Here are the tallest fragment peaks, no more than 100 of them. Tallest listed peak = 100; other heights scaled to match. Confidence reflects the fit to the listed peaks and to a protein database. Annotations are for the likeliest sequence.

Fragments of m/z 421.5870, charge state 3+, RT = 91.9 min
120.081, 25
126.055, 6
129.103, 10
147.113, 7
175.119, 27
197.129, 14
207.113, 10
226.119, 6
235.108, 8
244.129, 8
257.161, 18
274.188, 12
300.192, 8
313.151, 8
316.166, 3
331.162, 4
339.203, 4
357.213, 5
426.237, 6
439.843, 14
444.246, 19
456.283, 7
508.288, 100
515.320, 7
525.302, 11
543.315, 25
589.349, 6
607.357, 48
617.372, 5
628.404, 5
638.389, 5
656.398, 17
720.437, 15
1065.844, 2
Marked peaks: [(175.119, "y1 +R"), (274.188, "y2 +V"), (508.288, "y4 +SF"), (607.357, "y5 +V"), (720.437, "y6 +L"), (244.129, "b2 +DK"), (331.162, "b3 +S"), (444.246, "b4 +I"), (543.315, "b5 +V"), (656.398, "b6 +L"), (257.161, "y2-NH3"), (589.349, "y5-H2O"), (226.119, "b2-H2O"), (313.151, "b3-H2O"), (426.237, "b4-H2O"), (525.302, "b5-H2O"), (638.389, "b6-H2O"), (515.320, "a5"), (628.404, "a6"), (207.113, "internal-SF-CO"), (235.108, "internal-SF"), (300.192, "internal-SIV"), (120.081, "immonium F")]
Peptide: DKSIVLVSFVR (confidence 99%)
Modified residues: none; Chemical formula: C58H99N15O16; Precursor mass error: -0.2 ppm; Intensity explained: 83%; Source protein: DNA replication ATP-dependent helicase/nuclease DNA2 (DNA2, P51530); Protein positions: 973-983; Neutral mass: 1261.739 Da; Order not fixed by the main ion series: D1-K2, S8-F9

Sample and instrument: The sample derives from Homo sapiens. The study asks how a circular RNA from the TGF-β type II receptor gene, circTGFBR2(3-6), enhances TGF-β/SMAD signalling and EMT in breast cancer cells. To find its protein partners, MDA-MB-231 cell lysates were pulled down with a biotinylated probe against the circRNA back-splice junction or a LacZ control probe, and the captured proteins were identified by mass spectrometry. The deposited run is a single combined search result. Sample conditions: strain: MDA-MB-231; material: cell lysate; extract: RNA pull-down with biotinylated antisense probe, on-bead tryptic digest. The digesting enzyme was trypsin. MS/MS on Orbitrap Exploris 480, fragmentation by HCD.